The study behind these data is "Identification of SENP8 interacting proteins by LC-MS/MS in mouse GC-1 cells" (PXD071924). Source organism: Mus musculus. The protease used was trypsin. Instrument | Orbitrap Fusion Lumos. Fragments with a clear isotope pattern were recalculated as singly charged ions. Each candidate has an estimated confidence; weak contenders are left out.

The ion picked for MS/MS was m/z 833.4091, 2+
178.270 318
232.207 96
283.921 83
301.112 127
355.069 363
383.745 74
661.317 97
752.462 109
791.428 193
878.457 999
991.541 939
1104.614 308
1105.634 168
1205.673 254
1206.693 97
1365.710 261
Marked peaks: 791.43 is y7; 878.46 is y8 +S; 991.54 is y9 +I; 1104.61 is y10 +L; 1205.67 is y11 +T; 1365.71 is y12 +C(+57.02); 301.11 is b3 +DGQ
Plausible peptides:
  DGQC(+57.02)TLISSLDSTLR (90%)
Mods: carbamidomethylation on C4
Chemical formula: C67H116N20O27S
Mass error: -0.2 ppm
Explained intensity: 69%
Protein's organism: Mus musculus